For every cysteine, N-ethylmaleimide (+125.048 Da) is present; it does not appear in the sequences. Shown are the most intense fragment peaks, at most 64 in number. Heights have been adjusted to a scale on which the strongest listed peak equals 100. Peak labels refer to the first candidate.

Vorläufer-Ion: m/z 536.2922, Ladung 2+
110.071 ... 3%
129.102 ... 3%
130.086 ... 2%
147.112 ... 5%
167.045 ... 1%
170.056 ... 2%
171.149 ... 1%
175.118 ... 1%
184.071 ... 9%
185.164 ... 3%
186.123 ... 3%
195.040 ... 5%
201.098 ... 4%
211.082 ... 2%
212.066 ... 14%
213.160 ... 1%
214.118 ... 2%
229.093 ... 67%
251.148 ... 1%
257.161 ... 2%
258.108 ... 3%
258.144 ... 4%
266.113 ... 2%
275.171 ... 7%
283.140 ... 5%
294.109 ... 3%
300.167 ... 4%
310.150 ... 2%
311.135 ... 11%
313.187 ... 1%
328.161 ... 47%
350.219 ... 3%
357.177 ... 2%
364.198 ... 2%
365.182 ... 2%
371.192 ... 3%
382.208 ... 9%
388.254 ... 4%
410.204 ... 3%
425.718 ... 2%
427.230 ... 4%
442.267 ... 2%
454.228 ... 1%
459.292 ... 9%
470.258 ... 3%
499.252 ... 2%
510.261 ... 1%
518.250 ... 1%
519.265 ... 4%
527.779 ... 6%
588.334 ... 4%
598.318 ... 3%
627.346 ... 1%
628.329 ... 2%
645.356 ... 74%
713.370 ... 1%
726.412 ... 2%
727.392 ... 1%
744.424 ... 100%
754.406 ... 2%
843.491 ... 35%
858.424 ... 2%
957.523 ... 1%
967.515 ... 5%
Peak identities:
y1	147.112
y2	275.171
y3	388.254
y4	459.292
y5	588.334
y6	645.356
y7	744.424
y8	843.491
b2	229.093
b3	328.161
b4	427.230
y1-H2O	129.102
y1-NH3	130.086
y2-H2O	257.161
y2-NH3	258.144
y4-NH3	442.267
y6-H2O	627.346
y6-NH3	628.329
y7-H2O	726.412
y7-NH3	727.392
y7-NH3 2+	364.198
b2-H2O	211.082
b2-NH3	212.066
b3-H2O	310.150
b3-NH3	311.135
b4-NH3	410.204
a2	201.098
a3	300.167
precursor-NH3 2+	527.779
int. NV-CO	186.123
int. NV	214.118
int. GEA	258.108
int. NVV	313.187
int. VGEA	357.177
int. GEAL	371.192
Call: NNVVGEALQK
Posterior probability: 99%
Elemental formula: C45H78N14O16 | Matched intensity: 84% | Bonds covered: 8 of 9 | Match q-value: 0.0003 | Measured neutral mass: 1070.570 Da | Stretches of unproven order: none

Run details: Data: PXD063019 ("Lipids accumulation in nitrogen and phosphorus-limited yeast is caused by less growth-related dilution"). Species listed for the study: Yarrowia lipolytica and Rhodotorula toruloides. Sample details: strain: IFO0880; material: cells; method: label-free data-dependent acquisition, Orbitrap Fusion Lumos. Proteolysis: trypsin. How were the ions fragmented? By HCD.